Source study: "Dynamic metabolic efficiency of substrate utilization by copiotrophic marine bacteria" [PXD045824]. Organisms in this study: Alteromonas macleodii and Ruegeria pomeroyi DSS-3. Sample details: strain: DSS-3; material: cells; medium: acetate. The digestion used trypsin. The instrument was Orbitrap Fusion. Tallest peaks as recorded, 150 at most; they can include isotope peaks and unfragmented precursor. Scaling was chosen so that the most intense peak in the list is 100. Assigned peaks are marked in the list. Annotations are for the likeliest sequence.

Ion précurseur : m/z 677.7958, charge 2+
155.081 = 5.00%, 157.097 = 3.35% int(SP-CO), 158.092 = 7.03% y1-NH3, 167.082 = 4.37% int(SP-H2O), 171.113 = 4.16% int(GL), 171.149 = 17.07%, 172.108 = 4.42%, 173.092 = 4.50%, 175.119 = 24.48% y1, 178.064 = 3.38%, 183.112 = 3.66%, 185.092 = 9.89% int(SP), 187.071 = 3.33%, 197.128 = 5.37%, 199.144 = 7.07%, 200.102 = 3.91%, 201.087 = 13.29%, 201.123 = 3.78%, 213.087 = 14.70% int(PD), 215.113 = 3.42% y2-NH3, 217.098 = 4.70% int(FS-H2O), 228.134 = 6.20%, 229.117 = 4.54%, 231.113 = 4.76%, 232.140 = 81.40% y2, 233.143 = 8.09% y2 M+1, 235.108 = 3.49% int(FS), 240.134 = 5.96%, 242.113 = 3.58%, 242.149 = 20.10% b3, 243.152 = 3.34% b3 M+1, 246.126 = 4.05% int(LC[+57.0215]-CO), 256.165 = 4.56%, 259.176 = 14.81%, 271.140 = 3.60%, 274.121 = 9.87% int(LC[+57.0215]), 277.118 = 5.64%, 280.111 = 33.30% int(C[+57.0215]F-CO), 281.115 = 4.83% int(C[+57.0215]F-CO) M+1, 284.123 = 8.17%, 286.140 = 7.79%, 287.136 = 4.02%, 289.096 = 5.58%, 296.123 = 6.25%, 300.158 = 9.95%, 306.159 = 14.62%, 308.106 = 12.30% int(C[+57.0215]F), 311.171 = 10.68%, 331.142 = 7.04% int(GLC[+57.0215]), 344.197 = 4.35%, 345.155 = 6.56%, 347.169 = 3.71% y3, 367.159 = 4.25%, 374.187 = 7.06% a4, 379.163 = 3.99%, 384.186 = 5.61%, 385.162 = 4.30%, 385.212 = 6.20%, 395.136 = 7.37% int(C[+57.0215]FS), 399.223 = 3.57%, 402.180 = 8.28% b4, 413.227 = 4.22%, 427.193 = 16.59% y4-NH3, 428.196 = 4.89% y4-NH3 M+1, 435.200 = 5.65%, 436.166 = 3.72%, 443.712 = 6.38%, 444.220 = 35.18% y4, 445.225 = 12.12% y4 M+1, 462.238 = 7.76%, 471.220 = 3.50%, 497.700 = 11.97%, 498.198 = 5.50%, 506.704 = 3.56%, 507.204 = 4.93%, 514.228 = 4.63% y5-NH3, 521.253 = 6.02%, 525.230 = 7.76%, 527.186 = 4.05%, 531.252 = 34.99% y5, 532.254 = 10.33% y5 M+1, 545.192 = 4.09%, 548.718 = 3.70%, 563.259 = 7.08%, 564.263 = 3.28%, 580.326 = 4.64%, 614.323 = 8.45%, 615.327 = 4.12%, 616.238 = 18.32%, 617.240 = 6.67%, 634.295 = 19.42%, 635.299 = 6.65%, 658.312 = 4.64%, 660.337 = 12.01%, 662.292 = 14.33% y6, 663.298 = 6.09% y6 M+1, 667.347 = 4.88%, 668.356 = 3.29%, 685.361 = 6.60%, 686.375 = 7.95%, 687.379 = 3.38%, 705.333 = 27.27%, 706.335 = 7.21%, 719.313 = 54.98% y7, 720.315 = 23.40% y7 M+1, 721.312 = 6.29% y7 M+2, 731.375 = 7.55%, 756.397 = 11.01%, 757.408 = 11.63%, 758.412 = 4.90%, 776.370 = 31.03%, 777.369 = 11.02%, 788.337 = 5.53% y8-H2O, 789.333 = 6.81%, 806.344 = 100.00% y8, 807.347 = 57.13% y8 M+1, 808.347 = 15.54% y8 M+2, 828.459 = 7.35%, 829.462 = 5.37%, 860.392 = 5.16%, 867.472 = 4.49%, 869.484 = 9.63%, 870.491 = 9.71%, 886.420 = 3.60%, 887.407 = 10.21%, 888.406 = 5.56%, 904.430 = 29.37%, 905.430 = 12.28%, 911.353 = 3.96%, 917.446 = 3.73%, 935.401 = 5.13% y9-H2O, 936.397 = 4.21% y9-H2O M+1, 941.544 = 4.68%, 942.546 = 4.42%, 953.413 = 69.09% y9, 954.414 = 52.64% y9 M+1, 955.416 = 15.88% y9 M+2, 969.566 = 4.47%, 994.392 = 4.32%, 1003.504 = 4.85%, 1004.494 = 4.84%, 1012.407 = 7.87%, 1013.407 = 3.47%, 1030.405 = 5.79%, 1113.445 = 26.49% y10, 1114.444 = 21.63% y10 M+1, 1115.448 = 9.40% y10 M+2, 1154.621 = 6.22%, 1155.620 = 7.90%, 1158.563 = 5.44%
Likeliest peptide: AGLC[+57.0215]FSGMSPDGR
Estimated probability: 99%
PTMs: carbamidomethylation on C4; Theoretical neutral mass: 1353.5806 Da; Explained intensity: 55%; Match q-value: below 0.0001; Protein's organism: Ruegeria pomeroyi; Measured neutral mass: 1353.577 Da